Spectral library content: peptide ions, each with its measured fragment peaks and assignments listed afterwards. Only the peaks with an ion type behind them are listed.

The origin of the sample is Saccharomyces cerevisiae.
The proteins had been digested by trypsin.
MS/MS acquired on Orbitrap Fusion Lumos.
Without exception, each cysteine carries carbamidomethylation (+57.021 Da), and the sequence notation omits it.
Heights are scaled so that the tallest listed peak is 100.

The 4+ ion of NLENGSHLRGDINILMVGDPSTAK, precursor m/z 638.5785
BEGIN PEAKS
[200.139,5%] [a2]
[203.121,3%] [internal MV-CO]
[228.134,4%] [b2]
[231.116,1%] [internal MV]
[319.198,2%] [y3]
[357.177,3%] [b3]
[387.704,2%] [y8²⁺]
[474.236,3%] [b13³⁺]
[485.272,2%] [y5-H2O]
[503.283,39%] [y5]
[511.214,1%] [b5-NH3]
[588.282,2%] [b11-H2O²⁺]
[597.287,12%] [b11²⁺]
[618.310,5%] [y6]
[645.317,1%] [b12-NH3²⁺]
[653.829,11%] [b12²⁺]
[675.331,39%] [y7]
[702.338,8%] [b13-NH3²⁺]
[710.850,100%] [b13²⁺]
[758.387,1%] [b14-H2O²⁺]
[758.881,6%] [b14-NH3²⁺]
[767.392,80%] [b14²⁺]
[774.399,28%] [y8]
[815.423,3%] [b15-NH3²⁺]
[823.934,30%] [b15²⁺]
[889.454,8%] [b16²⁺]
[905.440,39%] [y9]
[1018.524,4%] [y10]
[1193.566,2%] [b11]
[1306.650,2%] [b12]
[1420.692,3%] [b13]
END PEAKS
Certainty: 0.99

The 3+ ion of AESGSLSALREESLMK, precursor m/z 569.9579
BEGIN PEAKS
[173.092,25%] [a2]
[201.087,19%] [b2]
[278.153,6%] [y2]
[538.791,4%] [y9²⁺]
[563.954,4%] [prec-H2O³⁺]
[582.308,11%] [y10²⁺]
[632.285,6%] [b7]
[638.851,9%] [y11²⁺]
[682.366,9%] [y12²⁺]
[710.877,19%] [y13²⁺]
[745.388,10%] [y14-H2O²⁺]
[754.392,100%] [y14²⁺]
[809.910,7%] [y15-H2O²⁺]
[810.410,9%] [y15-H2O²⁺ iso1]
[818.913,5%] [y15²⁺]
[1163.608,5%] [y10]
END PEAKS
Certainty: 0.99

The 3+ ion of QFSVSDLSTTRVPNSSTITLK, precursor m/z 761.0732
BEGIN PEAKS
[159.113,9%] [internal SV-CO]
[187.108,5%] [internal SV]
[248.139,29%] [a2]
[258.124,12%] [b2-H2O]
[259.108,8%] [b2-NH3]
[260.197,14%] [y2]
[276.134,14%] [b2]
[345.156,9%] [b3-H2O]
[346.140,12%] [b3-NH3]
[361.245,20%] [y3]
[363.167,7%] [b3]
[444.225,5%] [b4-H2O]
[445.209,9%] [b4-NH3]
[474.329,5%] [y4]
[480.772,4%] [y9²⁺]
[532.241,6%] [b5-NH3]
[602.802,3%] [b11-H2O²⁺]
[646.284,7%] [b6-H2O]
[652.336,4%] [b12-H2O²⁺]
[658.881,6%] [y12²⁺]
[709.404,11%] [y13²⁺]
[752.920,35%] [y14²⁺]
[755.070,85%] [prec-H2O³⁺]
[809.463,40%] [y15²⁺]
[866.976,27%] [y16²⁺]
[895.440,9%] [b17-H2O²⁺]
[901.487,9%] [y17-H2O²⁺]
[910.492,100%] [y17²⁺]
[951.981,3%] [b18-H2O²⁺]
[960.027,20%] [y18²⁺]
[960.532,40%] [y9]
[994.539,3%] [y19-H2O²⁺]
[995.038,6%] [y19-NH3²⁺]
[1002.506,7%] [b19-H2O²⁺]
[1003.542,71%] [y19²⁺]
[1059.606,3%] [y10]
[1077.076,9%] [y20²⁺]
END PEAKS
Certainty: 0.99

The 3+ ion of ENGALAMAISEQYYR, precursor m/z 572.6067
BEGIN PEAKS
[157.133,3%] [internal AL-CO]
[173.128,4%] [internal IS-CO]
[175.119,12%] [y1]
[185.128,3%] [internal AL]
[189.087,3%] [internal SE-CO]
[201.123,3%] [internal IS]
[203.085,3%] [internal AM]
[216.098,2%] [a2]
[217.082,6%] [internal SE]
[226.082,4%] [b2-H2O]
[283.103,4%] [b3-H2O]
[321.156,2%] [y2-NH3]
[327.131,2%] [internal SEQ-H2O]
[338.182,9%] [y2]
[345.140,3%] [internal SEQ]
[354.141,7%] [b4-H2O]
[355.125,3%] [b4-NH3]
[379.678,2%] [y5²⁺]
[467.225,7%] [b5-H2O]
[468.208,2%] [b5-NH3]
[501.245,18%] [y3]
[538.262,13%] [b6-H2O]
[539.246,5%] [b6-NH3]
[556.272,9%] [b6]
[612.278,6%] [y4-NH3]
[629.304,29%] [y4]
[669.302,5%] [b7-H2O]
[670.286,4%] [b7-NH3]
[687.313,9%] [b7]
[740.338,8%] [b8-H2O]
[741.324,7%] [b8-NH3]
[758.347,39%] [b8]
[827.368,6%] [y6-H2O]
[828.355,4%] [y6-NH3]
[845.378,100%] [y6]
[958.462,21%] [b10]
[1011.489,2%] [y8-H2O]
[1029.500,13%] [y8]
[1160.540,2%] [y9]
END PEAKS
Certainty: 0.99